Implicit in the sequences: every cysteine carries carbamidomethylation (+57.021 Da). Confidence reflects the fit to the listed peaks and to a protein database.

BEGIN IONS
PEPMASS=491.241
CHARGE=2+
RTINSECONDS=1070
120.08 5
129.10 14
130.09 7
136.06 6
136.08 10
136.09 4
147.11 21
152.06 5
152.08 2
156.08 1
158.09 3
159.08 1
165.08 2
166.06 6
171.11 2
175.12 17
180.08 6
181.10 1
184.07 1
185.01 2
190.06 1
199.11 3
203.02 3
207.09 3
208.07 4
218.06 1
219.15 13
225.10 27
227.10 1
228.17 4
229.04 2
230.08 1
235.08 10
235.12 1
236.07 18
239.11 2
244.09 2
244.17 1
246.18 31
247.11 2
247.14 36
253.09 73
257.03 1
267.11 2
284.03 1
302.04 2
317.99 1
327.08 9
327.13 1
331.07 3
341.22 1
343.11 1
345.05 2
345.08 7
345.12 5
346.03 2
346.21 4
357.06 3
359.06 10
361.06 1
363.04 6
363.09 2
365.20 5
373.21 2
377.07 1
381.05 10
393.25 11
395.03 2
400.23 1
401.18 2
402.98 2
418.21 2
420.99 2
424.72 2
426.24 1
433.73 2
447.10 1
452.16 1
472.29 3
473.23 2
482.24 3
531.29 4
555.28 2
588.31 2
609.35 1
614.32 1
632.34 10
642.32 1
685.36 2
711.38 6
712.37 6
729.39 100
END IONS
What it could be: {"DHPTLNER": "99%"}
Monoisotopic mass: 980.4676 Da; Cleavages seen: 6 of 7; From protein: Serine/threonine-protein kinase tousled-like 1 (TLK1, Q9UKI8); Residues: 448-455; Measured neutral mass: 980.467 Da
Fragment matches:
158.09  y1-NH3
171.11  internal PT-CO
175.12  y1
181.10  internal PT-H2O
199.11  internal PT
225.10  a2
235.08  b2-H2O
235.12  internal HP
244.09  internal NE
253.09  b2
365.20  y6++
401.18  y3-NH3
418.21  y3
424.72  y7-H2O++
426.24  internal PTLN
433.73  y7++
482.24  precursor-H2O++
531.29  y4
555.28  internal PTLNE
614.32  y5-H2O
632.34  y5
711.38  y6-H2O
712.37  y6-NH3
729.39  y6

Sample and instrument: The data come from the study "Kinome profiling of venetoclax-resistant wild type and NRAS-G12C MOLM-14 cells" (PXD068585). Sample source (organism): Homo sapiens. Sample details: strain: MOLM-14; material: cells; genotype: NRAS G12C; extract: multiplexed kinase inhibitor bead enrichment. Enzymatic digestion was performed using trypsin. MS/MS on Q Exactive HF, fragmentation by HCD.